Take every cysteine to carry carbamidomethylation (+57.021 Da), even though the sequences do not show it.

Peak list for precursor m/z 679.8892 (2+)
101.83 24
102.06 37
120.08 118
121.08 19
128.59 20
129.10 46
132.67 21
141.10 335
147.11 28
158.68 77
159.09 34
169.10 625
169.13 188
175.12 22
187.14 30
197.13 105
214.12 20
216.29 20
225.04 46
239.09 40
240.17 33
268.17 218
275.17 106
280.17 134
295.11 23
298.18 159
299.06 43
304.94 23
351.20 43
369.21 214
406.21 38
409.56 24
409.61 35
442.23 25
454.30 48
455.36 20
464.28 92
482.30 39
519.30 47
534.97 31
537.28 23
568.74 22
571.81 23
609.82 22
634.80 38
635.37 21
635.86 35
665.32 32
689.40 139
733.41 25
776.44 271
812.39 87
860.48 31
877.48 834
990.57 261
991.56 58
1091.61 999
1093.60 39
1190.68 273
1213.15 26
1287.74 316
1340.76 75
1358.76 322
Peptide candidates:
#1 APVTLTSGILMGAK 99%
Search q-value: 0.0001
Protein match: Trafficking kinesin-binding protein 1 (TRAK1, Q9UPV9)
Taxon: Homo sapiens
Measured neutral mass: 1357.764 Da
Explained peaks:
101.83 24 ?
102.06 37 ?
120.08 118 ?
121.08 19 ?
128.59 20 ?
129.10 46 y1-H2O
132.67 21 ?
141.10 335 a2
147.11 28 y1
158.68 77 ?
159.09 34 ?
169.10 625 b2
169.13 188 internal PV-CO
175.12 22 ?
187.14 30 ?
197.13 105 internal PV
214.12 20 ?
216.29 20 ?
225.04 46 ?
239.09 40 ?
240.17 33 a3
268.17 218 b3
275.17 106 y3
280.17 134 internal PVT-H2O
295.11 23 ?
298.18 159 internal PVT
299.06 43 ?
304.94 23 ?
351.20 43 b4-H2O
369.21 214 b4
406.21 38 y4
409.56 24 ?
409.61 35 ?
442.23 25 ?
454.30 48 a5
455.36 20 ?
464.28 92 b5-H2O
482.30 39 b5
519.30 47 y5
534.97 31 ?
537.28 23 ?
568.74 22 ?
571.81 23 ?
609.82 22 ?
634.80 38 ?
635.37 21 y13-H2O++
635.86 35 y13-NH3++
665.32 32 ?
689.40 139 y7
733.41 25 ?
776.44 271 y8
812.39 87 ?
860.48 31 ?
877.48 834 y9
990.57 261 y10
991.56 58 ?
1091.61 999 y11
1093.60 39 ?
1190.68 273 y12
1213.15 26 ?
1287.74 316 y13
1340.76 75 ?
1358.76 322 ?

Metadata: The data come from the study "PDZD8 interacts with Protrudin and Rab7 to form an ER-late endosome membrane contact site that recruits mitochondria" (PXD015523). The sample originates from Homo sapiens. Peptides were produced with trypsin as the protease. Instrument for these spectra: Q Exactive Plus. Processing: isotope clusters collapsed and converted to charge 1; other peaks left as measured.